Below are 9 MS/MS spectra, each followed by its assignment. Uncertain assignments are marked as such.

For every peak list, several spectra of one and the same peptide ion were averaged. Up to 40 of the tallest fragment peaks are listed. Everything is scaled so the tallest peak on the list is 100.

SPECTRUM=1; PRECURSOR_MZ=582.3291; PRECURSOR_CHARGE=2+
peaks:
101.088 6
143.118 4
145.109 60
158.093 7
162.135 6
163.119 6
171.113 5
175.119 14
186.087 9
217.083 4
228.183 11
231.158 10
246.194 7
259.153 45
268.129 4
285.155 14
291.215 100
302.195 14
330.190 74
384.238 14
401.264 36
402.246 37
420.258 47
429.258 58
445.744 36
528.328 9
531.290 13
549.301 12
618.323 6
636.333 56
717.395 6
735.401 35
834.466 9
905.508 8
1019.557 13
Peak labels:
internal AV-CO 143.12
whole tag 145.11
internal AV 171.11
internal SE 217.08
a1+ 231.16
b1+ 259.15
y1+ 291.22
a2+ 302.20
b2+ 330.19
a3+ 401.26
y2-H2O+ 402.25
y2+ 420.26
b3+ 429.26
b4+ 528.33
y3-H2O+ 531.29
y3+ 549.30
y4-H2O+ 618.32
y4+ 636.33
y5-H2O+ 717.40
y5+ 735.40
y6+ 834.47
y7+ 905.51
Candidates, best first:
1) (+144.10)-NAVVSEEK(+144.10) (prob. 0.99)
PTMs: an iTRAQ 4-plex tag on the N-terminus and an iTRAQ 4-plex tag on K8
Matched intensity: 81%
Stretches of unproven order: none

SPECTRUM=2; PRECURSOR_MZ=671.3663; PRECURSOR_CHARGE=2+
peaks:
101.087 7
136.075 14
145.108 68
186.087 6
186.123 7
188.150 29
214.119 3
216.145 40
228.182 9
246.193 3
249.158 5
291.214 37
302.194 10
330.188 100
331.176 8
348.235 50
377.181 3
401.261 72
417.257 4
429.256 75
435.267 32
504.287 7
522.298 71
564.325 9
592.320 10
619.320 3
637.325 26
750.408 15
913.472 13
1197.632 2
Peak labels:
imm. Y 136.08
whole tag 145.11
internal NV-CO 186.12
a1+ 188.15
internal NV 214.12
b1+ 216.15
y1+ 291.21
a2+ 302.19
b2+ 330.19
y2+ 348.24
internal NVY 377.18
a3+ 401.26
y3-H2O+ 417.26
b3+ 429.26
y3+ 435.27
y4-H2O+ 504.29
y4+ 522.30
a4+ 564.33
b4+ 592.32
y5-H2O+ 619.32
y5+ 637.33
y6+ 750.41
y7+ 913.47
Candidates, best first:
1) (+144.10)-ANVYLDSSGK(+144.10) (prob. 0.99)
PTMs: an iTRAQ 4-plex tag on the N-terminus and an iTRAQ 4-plex tag on K10
Matched intensity: 94%
Stretches of unproven order: none

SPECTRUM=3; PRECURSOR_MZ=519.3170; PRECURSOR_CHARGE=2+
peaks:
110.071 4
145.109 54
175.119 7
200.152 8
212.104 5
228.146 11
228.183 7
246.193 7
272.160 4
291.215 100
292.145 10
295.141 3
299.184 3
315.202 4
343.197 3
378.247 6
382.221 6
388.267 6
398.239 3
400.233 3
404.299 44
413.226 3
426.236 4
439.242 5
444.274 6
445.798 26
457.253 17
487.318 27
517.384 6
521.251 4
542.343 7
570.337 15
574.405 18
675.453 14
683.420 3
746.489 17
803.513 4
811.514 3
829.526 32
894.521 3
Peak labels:
whole tag 145.11
internal TGL 272.16
y1+ 291.22
b1+ 292.15
b2-CH4SO+ 299.18
internal ATGL 343.20
b3-CH4SO+ 400.23
y2+ 404.30
b4-CH4SO+ 457.25
p-CH4SO++ 487.32
y3+ 517.38
b4+ 521.25
b5-CH4SO+ 570.34
y4+ 574.41
y5+ 675.45
b6-CH4SO+ 683.42
y6+ 746.49
Candidates, best first:
1) (+144.10)-M(+15.99)ATGLIK(+144.10) (prob. 0.99)
PTMs: an iTRAQ 4-plex tag on the N-terminus, oxidation on M1 and an iTRAQ 4-plex tag on K7
Matched intensity: 67%
Stretches of unproven order: none

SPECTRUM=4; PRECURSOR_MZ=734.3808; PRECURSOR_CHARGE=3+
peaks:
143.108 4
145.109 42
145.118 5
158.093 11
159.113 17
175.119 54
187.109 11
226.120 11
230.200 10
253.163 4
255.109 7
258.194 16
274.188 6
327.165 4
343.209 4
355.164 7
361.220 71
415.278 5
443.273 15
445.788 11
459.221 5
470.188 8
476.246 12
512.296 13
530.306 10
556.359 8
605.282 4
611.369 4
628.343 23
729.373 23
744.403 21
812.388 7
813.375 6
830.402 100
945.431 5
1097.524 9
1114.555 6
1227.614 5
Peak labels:
whole tag 145.11
y1-NH3+ 158.09
internal SV-CO 159.11
y1+ 175.12
internal SV 187.11
internal PQ 226.12
a1+ 230.20
b1+ 258.19
y2+ 274.19
y3-H2O+ 343.21
internal PQE 355.16
y3+ 361.22
a3+ 415.28
b3+ 443.27
y4-NH3+ 459.22
internal DPQE 470.19
y4+ 476.25
b4-H2O+ 512.30
b4+ 530.31
b5-H2O+ 611.37
y13++ 729.37
b6+ 744.40
y7-H2O+ 812.39
y7-NH3+ 813.38
y7+ 830.40
y8+ 945.43
Candidates, best first:
1) (+144.10)-LANSVDVGSLRDPQEDSVR (prob. 0.99)
PTMs: an iTRAQ 4-plex tag on the N-terminus
Matched intensity: 85%
Stretches of unproven order: A2-N3, V5-D6, V7-R11, P13-E15

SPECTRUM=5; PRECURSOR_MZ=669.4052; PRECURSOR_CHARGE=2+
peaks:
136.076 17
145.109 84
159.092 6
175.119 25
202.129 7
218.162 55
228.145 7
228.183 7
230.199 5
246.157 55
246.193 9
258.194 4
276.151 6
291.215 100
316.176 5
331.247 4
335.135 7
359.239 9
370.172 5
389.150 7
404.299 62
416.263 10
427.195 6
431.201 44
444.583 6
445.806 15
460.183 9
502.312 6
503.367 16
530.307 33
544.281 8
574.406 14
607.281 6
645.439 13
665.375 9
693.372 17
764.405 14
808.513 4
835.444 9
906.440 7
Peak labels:
imm. Y 136.08
whole tag 145.11
a1+ 218.16
b1+ 246.16
y1+ 291.22
a2+ 331.25
internal GNY 335.14
b2+ 359.24
y2+ 404.30
b3+ 416.26
a4+ 502.31
y3+ 503.37
b4+ 530.31
y4+ 574.41
y5+ 645.44
a5+ 665.38
b5+ 693.37
b6+ 764.41
y6+ 808.51
b7+ 835.44
Candidates, best first:
1) (+144.10)-TIGNYAAVLK(+144.10) (prob. 0.99)
PTMs: an iTRAQ 4-plex tag on the N-terminus and an iTRAQ 4-plex tag on K10
Matched intensity: 73%
Stretches of unproven order: none

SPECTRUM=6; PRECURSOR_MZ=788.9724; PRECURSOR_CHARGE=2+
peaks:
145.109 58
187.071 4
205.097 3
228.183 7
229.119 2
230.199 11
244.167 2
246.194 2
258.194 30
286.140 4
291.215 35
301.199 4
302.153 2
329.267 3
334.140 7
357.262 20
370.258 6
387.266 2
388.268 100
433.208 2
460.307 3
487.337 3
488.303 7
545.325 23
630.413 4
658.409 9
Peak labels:
whole tag 145.11
internal GE 187.07
internal FG 205.10
internal EV 229.12
a1+ 230.20
b1+ 258.19
internal GEV 286.14
y1+ 291.22
internal MGL 302.15
a2+ 329.27
internal FGE 334.14
b2+ 357.26
y2-H2O+ 370.26
y2+ 388.27
internal FGEV 433.21
a3+ 460.31
y3+ 487.34
b3+ 488.30
b4+ 545.33
a5+ 630.41
b5+ 658.41
Candidates, best first:
1) (+144.10)-IVMGLFGEVVPK(+144.10) (prob. 0.99)
PTMs: an iTRAQ 4-plex tag on the N-terminus and an iTRAQ 4-plex tag on K12
Matched intensity: 95%
Stretches of unproven order: F6-V9

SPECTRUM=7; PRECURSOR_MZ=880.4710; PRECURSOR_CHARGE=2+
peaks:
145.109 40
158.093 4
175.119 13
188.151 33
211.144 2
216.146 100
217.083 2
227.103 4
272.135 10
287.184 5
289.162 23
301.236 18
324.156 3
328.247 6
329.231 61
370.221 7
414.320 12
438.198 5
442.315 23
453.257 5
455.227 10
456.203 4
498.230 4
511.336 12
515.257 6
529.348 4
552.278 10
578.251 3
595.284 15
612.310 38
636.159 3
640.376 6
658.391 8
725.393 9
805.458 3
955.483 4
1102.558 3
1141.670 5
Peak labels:
whole tag 145.11
y1-NH3+ 158.09
y1+ 175.12
a1+ 188.15
internal IP 211.14
b1+ 216.15
internal SE 217.08
internal PE 227.10
y2-NH3+ 272.14
y2+ 289.16
a2+ 301.24
internal PPE 324.16
b2+ 329.23
a3+ 414.32
internal PPEN 438.20
b3+ 442.32
y4-NH3+ 498.23
b4-H2O+ 511.34
y4+ 515.26
b4+ 529.35
y5-NH3+ 595.28
y5+ 612.31
b5-H2O+ 640.38
b5+ 658.39
y6+ 725.39
b6+ 805.46
y8+ 955.48
y9+ 1102.56
Candidates, best first:
1) (+144.10)-AILSEFTEIPPENR (prob. 0.99)
PTMs: an iTRAQ 4-plex tag on the N-terminus
Matched intensity: 89%
Stretches of unproven order: T7-E8, P11-E12

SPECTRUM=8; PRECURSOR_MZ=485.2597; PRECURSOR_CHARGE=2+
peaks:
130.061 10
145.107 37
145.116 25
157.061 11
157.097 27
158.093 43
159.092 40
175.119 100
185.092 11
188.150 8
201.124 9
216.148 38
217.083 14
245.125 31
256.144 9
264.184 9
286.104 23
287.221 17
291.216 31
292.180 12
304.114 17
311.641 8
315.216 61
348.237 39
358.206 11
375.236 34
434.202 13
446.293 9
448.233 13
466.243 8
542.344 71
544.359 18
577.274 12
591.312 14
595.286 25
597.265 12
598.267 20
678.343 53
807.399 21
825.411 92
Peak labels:
whole tag 145.11
y1-NH3+ 158.09
y1+ 175.12
y2-NH3+ 245.13
a1+ 264.18
internal SSE-H2O 286.10
b1+ 292.18
internal SSE 304.11
y3-NH3+ 358.21
y3+ 375.24
b3-H2O+ 448.23
b3+ 466.24
b4-H2O+ 577.27
y5+ 591.31
b4+ 595.29
y6+ 678.34
Candidates, best first:
1) (+144.10)-FSSELSR (prob. 0.99)
PTMs: an iTRAQ 4-plex tag on the N-terminus
Matched intensity: 42%
Stretches of unproven order: L5-S6

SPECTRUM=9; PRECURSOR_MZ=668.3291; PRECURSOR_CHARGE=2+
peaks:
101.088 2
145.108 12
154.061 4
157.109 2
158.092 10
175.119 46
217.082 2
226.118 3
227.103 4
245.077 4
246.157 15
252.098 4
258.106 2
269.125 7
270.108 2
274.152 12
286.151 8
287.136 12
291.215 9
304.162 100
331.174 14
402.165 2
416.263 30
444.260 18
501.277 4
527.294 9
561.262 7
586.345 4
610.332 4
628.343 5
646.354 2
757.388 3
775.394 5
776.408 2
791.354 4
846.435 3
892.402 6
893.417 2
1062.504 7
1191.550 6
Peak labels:
whole tag 145.11
y1-H2O+ 157.11
y1-NH3+ 158.09
y1+ 175.12
internal DE-CO 217.08
internal DE 245.08
a1+ 246.16
internal AAD 258.11
b1+ 274.15
y2-H2O+ 286.15
y2-NH3+ 287.14
y2+ 304.16
b2+ 331.17
y3-NH3+ 402.17
a3+ 416.26
b3+ 444.26
b4-H2O+ 527.29
y5+ 561.26
b5-H2O+ 628.34
b5+ 646.35
b6-H2O+ 757.39
b6+ 775.39
b6+ 13C 776.41
y7+ 791.35
b7+ 846.44
y8+ 892.40
y8+ 13C 893.42
y10+ 1062.50
Candidates, best first:
1) (+144.10)-EGLTTEAADER (prob. 0.70)
2) (+144.10)-EGLTTQ(+0.98)AADER (prob. 0.20)

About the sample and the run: This one is from Arabidopsis thaliana. The experiment used HCD for fragmentation.